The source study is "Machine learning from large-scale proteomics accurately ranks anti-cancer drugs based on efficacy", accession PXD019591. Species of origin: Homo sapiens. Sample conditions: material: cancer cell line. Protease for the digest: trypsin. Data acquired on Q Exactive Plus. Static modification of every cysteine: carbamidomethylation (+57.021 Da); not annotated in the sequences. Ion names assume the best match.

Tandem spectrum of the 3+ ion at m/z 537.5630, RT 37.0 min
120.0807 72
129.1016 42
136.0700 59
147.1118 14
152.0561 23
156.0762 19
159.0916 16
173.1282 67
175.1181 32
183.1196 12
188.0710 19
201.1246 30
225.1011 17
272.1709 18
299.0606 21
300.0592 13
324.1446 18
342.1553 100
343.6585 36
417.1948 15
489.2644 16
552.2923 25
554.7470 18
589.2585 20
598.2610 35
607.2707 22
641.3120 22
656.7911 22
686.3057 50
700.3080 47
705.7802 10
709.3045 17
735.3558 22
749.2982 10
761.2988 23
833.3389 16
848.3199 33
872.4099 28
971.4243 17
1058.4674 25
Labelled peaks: y2 +HW (342.16) | y4 +PI (552.29) | y7 +GGS[Phospho] (833.34) | y12^2+ (705.78) | y13^2+ +S (749.30) | b2 +LS (201.12) | b4 +SE (417.19) | y2-H2O (324.14) | y7-H3PO4 (735.36) | y8-H3PO4 (872.41) | y12-H3PO4^2+ (656.79) | y13-H3PO4^2+ (700.31) | b11-H3PO4 (1058.47) | a2 (173.13) | imm W (159.09)
Sequence: LSSESHHGGS[Phospho]PIHW
Assignment confidence: confident, 99%
Mods: phosphorylation on S10
Monoisotopic mass: 1609.6675 Da
Mass error: -0.2 ppm
Intensity explained: 40%
Bond coverage: 6 of 13
Protein: YTH domain-containing protein 1 (YTHDC1, Q96MU7)
Protein's organism: Homo sapiens
Specificity: one end was not made by the enzyme